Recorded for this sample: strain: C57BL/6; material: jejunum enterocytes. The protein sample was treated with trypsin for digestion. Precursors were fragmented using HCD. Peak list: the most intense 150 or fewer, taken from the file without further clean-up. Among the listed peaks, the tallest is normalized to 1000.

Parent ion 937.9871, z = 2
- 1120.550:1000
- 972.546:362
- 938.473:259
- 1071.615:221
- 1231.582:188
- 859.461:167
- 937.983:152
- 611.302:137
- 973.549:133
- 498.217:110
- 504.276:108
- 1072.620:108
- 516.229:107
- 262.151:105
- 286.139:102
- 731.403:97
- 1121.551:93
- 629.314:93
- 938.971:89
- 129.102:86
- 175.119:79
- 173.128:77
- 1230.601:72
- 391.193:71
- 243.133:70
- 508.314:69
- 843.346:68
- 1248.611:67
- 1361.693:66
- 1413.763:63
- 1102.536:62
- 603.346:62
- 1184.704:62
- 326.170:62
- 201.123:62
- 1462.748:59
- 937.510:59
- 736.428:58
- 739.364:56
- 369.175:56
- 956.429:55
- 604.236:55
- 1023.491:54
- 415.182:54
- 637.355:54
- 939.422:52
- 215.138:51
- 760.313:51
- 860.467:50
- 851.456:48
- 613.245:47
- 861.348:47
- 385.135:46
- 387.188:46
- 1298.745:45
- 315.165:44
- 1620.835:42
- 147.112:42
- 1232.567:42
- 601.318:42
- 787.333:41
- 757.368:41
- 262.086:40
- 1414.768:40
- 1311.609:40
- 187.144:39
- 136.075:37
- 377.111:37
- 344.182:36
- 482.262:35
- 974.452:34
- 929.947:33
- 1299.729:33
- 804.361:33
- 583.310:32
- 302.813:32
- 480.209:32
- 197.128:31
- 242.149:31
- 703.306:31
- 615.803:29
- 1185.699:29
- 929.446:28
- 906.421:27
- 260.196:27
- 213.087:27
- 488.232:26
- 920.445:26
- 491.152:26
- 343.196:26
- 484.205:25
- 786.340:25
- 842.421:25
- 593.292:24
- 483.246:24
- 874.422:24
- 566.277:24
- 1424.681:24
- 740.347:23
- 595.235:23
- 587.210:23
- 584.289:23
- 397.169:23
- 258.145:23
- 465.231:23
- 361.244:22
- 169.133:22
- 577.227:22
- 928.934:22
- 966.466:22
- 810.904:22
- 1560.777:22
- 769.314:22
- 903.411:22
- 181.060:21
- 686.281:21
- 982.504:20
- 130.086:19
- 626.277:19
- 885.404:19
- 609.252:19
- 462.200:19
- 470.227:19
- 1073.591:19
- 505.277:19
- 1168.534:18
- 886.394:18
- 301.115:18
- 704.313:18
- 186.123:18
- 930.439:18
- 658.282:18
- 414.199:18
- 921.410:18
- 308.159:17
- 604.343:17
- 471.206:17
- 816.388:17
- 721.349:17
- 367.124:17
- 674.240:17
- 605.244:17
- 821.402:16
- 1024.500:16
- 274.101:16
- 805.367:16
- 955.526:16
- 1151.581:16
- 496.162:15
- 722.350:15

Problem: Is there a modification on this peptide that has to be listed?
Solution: Yes, it is modified: oxidation on M4.

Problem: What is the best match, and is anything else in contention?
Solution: TVNM(ox)DNLVLQQVLESR
Posterior probability: 0.99

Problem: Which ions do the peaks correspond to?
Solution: {"175.119": "y1", "262.151": "y2", "391.193": "y3", "504.276": "y4", "603.346": "y5", "731.403": "y6", "859.461": "y7", "972.546": "y8", "1071.615": "y9", "1184.704": "y10", "1298.745": "y11", "1413.763": "y12", "201.123": "b2", "315.165": "b3", "462.200": "b4", "577.227": "b5", "804.361": "b7", "955.526": "y8-NH3", "674.240": "b6-NH3", "786.340": "b7-H2O", "787.333": "b7-NH3", "885.404": "b8-H2O", "886.394": "b8-NH3", "173.128": "a2", "937.983": "prec 2+", "377.111": "int NM(ox)D", "491.152": "int NM(ox)DN", "505.277": "y4 iso1", "805.367": "b7 iso1", "860.467": "y7 iso1", "973.549": "y8 iso1", "1072.620": "y9 iso1", "1185.699": "y10 iso1", "1414.768": "y12 iso1"}
Apparently also in the isolation window: GDLETLQPGDDVEFTIK/2 at m/z 938.96, with y1 147.112, y2 260.196, b3 286.139, y3 361.244, b4 415.182, y4 508.314, b5 516.229, b6 629.314, y5 637.355, y6 736.428, b7 757.368, y9 1023.491, y10 1120.550, y11 1248.611, y12 1361.693, y13 1462.748